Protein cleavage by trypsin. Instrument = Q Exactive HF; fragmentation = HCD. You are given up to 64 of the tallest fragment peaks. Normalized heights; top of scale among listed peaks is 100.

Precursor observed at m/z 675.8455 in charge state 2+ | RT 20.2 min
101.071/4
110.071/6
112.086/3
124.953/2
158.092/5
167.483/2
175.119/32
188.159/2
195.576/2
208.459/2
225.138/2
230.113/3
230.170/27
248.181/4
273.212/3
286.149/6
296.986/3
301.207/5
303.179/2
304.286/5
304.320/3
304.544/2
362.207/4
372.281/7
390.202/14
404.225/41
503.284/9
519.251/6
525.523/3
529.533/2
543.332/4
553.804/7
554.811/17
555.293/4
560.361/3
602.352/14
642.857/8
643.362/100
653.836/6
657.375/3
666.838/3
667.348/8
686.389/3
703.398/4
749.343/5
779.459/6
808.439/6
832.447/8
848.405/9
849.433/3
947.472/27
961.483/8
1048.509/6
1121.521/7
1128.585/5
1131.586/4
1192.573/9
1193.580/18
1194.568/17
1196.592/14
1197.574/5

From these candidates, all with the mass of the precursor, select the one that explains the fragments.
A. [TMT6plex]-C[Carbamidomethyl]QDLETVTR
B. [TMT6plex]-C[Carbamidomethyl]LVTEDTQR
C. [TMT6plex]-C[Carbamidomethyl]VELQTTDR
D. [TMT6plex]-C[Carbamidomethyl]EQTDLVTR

B. Count the b and y ions that match: 3 for A, 14 for B, 3 for C and 5 for D.

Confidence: good
Peak assignments:
Q immonium	101.071
R-NH3 immonium	112.086
y1-NH3	158.092
y1	175.119
whole tag	230.170
y2-NH3	286.149
y2	303.179
a1	362.207
b1	390.202
y3	404.225
b2	503.284
y4	519.251
b3	602.352
prec-H2O^2+	666.838
b4	703.398
y6	749.343
b5	832.447
y7	848.405
b6	947.472
y8	961.483
b7	1048.509